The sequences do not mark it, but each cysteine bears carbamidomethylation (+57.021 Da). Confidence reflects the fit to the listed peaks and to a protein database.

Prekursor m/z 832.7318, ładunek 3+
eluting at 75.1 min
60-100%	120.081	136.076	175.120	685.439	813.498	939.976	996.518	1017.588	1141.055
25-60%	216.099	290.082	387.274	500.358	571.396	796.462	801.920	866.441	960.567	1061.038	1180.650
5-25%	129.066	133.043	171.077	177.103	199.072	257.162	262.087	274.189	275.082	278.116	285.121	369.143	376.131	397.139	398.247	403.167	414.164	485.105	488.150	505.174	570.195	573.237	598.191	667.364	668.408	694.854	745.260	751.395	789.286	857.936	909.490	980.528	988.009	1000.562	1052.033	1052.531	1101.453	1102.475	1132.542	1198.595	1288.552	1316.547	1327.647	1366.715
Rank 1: unassigned
Precursor neutral mass: 2495.174 Da

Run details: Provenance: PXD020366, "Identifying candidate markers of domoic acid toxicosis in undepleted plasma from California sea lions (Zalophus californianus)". Sample from Zalophus californianus. The protease used was trypsin. MS used: Orbitrap Fusion Lumos.